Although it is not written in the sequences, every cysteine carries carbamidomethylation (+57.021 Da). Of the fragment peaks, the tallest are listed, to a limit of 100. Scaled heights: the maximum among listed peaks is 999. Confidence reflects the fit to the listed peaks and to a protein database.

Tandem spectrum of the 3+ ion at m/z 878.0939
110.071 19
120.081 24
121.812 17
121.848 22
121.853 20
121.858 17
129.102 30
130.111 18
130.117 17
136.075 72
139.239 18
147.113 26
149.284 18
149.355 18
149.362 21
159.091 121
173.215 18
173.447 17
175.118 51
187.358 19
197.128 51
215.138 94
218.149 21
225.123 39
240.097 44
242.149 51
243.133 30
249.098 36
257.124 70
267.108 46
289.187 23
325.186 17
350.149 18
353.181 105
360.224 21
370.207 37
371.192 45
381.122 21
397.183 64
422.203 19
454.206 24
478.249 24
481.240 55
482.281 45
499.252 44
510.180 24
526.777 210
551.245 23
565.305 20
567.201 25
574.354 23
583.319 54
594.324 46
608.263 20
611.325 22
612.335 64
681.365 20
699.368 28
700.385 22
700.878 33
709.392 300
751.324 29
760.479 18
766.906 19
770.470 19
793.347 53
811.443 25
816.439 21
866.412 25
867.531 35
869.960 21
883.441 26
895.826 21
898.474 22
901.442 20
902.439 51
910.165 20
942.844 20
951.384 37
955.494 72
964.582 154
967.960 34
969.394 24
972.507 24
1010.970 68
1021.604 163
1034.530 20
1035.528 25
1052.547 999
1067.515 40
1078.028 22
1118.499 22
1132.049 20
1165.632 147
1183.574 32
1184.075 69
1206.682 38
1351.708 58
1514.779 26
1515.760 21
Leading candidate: EIQQLSMAGCYWLPGSTVEHVAR [99%]
Monoisotopic mass: 2631.2574 Da
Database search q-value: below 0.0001
From protein: F-box/LRR-repeat protein 18 (FBXL18, Q96ME1)
Organism: Homo sapiens
Measured neutral mass: 2631.260 Da
Stretches of unproven order: E1-I2, M7-A8, G9-C10, T17-V18, H20-A22
Fragment matches: 110.071 = H immonium, 136.075 = Y immonium, 159.091 = W immonium, 175.118 = y1, 215.138 = a2, 225.123 = b2-H2O, 242.149 = internal IQ, 243.133 = b2, 249.098 = internal EH-H2O, 257.124 = internal QQ, 267.108 = internal EH, 350.149 = internal YW, 353.181 = b3-H2O, 370.207 = internal IQQ, 371.192 = b3, 381.122 = internal GCY, 478.249 = y9++, 481.240 = b4-H2O, 482.281 = y4, 499.252 = b4, 510.180 = internal CYW, 526.777 = y10++, 567.201 = internal GCYW, 583.319 = y11++, 594.324 = b5-H2O, 611.325 = y5, 612.335 = b5, 699.368 = b6, 811.443 = y7, 866.412 = y15++, 883.441 = b8-H2O, 898.474 = y8, 901.442 = b8, 955.494 = y9, 1010.970 = y18++, 1034.530 = y10-H2O, 1035.528 = y10-NH3, 1052.547 = y10, 1067.515 = y19++, 1118.499 = b10, 1165.632 = y11, 1351.708 = y12, 1514.779 = y13

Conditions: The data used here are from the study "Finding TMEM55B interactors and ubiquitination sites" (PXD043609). The material is from Homo sapiens. Conditions of this sample: strain: U2OS; material: cells; genotype: overexpression of TMEM55B-GFP; extract: GFP immunoprecipitation, gel bands. Proteins were cut into peptides with trypsin. The spectra come from Orbitrap Fusion Lumos, and fragmentation was by HCD.